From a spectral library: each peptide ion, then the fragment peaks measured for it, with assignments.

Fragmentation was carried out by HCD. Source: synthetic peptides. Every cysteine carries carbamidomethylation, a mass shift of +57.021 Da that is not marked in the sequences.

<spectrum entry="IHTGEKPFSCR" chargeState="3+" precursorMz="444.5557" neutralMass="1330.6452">
<mz>110.071 129.102 136.076 147.113 159.077 166.061 175.119 178.134 217.134 223.155 234.124 239.114 240.135 245.129 251.150 258.145 259.128 268.136 270.110 288.119 297.156 316.662 318.122 325.666 333.655 335.149 352.198 376.199 389.195 395.182 397.185 397.702 400.858 405.156 406.861 407.529 416.211 422.182 425.178 425.260 438.553 465.228 465.730 490.735 520.251 532.250 535.263 536.260 538.262 541.258 546.249 553.275 569.250 571.244 589.321 600.783 609.787 646.337 649.273 666.303 794.398 923.442 980.464 1081.508</mz>
<intensity>31 53 2 1 6 23 7 4 6 11 14 10 13 3 37 2 2 2 2 5 3 2 2 2 30 2 3 2 2 2 2 9 32 2 21 6 2 25 6 2 4 2 2 8 3 4 5 2 3 30 6 4 37 2 2 9 4 1 4 100 6 2 4 2</intensity>
<label>"immonium H" "" "" "" "TG internal" "" "y1" "" "PF-CO internal" "a2" "" "HT internal" "EK-H2O internal" "PF internal" "b2" "EK internal" "" "" "TGE-H2O internal" "TGE internal" "" "" "y2-NH3" "" "y5++" "y2" "b3" "" "" "" "" "y6++" "" "y3-NH3" "y10+++" "" "TGEK internal" "y3" "HTGE internal" "" "precursor-H2O+++" "" "" "y8++" "b5-H2O" "y9-H2O++" "" "" "b5" "y9++" "" "" "y4" "" "" "y10-H2O++" "y10++" "" "y5-NH3" "y5" "y6" "y7" "y8" "y9"</label>
</spectrum>
Match confidence: 0.99